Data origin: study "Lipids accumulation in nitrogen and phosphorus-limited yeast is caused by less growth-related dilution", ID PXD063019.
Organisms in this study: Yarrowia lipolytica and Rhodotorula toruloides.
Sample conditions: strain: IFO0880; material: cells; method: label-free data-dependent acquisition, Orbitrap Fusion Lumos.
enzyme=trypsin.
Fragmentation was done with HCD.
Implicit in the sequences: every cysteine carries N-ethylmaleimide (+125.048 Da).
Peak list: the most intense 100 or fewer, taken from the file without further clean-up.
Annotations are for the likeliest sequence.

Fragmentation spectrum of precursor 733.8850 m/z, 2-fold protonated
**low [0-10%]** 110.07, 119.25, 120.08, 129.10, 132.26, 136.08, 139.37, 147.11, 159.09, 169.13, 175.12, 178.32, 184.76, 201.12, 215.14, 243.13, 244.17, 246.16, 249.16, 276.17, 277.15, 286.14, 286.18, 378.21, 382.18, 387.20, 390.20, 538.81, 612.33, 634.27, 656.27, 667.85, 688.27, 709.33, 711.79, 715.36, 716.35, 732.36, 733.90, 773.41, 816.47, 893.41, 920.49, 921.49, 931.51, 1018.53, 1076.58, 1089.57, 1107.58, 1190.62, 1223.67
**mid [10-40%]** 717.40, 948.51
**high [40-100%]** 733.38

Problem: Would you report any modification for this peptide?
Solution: Nope.

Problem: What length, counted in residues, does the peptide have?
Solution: Residue count: 13.

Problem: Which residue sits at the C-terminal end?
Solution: Arginine, i.e. R.

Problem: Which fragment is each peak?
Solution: 175.12 y(1) +R, 717.40 y(6), 816.47 y(7) +V, 931.51 y(8) +D, 1018.53 y(9) +S, 1089.57 y(10) +A, 1190.62 y(11) +T, 277.15 b(2) +YL, 378.21 b(3) +T, 1107.58 b(10), 249.16 a(2), 120.08 imm F, 136.08 imm Y

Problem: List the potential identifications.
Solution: YLTASDVPFLQGR (prob. 0.99)

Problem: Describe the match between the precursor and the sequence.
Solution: Theoretical m/z = 733.8855, thus error = -0.7 ppm.

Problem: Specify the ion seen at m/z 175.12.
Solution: The m/z 175.12 peak is y(1), meaning the last residue (R), charge 1+.